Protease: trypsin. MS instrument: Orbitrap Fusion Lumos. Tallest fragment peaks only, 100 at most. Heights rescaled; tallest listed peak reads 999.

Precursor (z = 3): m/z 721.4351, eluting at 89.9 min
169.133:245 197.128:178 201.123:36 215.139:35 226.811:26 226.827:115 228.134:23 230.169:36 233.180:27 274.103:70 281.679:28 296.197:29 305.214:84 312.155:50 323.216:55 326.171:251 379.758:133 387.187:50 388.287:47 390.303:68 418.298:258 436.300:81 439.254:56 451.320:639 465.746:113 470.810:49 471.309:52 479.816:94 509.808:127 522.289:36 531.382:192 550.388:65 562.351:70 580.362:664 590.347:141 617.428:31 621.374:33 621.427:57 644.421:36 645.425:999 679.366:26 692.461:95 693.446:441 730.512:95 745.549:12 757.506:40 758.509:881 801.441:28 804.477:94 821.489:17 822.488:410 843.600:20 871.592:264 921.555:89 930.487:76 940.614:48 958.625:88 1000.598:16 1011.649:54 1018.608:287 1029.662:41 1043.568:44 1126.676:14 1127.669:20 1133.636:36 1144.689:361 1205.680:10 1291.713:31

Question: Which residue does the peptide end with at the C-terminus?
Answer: Lysine, written K.

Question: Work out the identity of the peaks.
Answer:
451.320  y1 +K(+304.21)
580.362  y2 +E
693.446  y3 +L
822.488  y4 +E
921.555  y5 +V
1018.608  y6 +P
509.808  y6²⁺
1133.636  y7 +D
1291.713  y9 +SA
418.298  b1 +(+304.21)-I
531.382  b2 +L
645.425  b3 +N
758.509  b4 +I
871.592  b5 +I
958.625  b6 +S
1029.662  b7 +A
1144.689  b8 +D
562.351  y2-H2O
281.679  y2-H2O²⁺
804.477  y4-H2O
1000.598  y6-H2O
940.614  b6-H2O
1011.649  b7-H2O
1126.676  b8-H2O
1127.669  b8-NH3
390.303  a1
617.428  a3
730.512  a4
843.600  a5
169.133  int PV-CO
197.128  int PV
201.123  int IS
228.134  int LN
274.103  int SAD
312.155  int DPV
326.171  int PVE
387.187  int ISAD
439.254  int PVEL
305.214  cleaved tag

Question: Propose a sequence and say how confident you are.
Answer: (+304.21)-ILNIISADPVELEK(+304.21)
How sure: near certain, 99%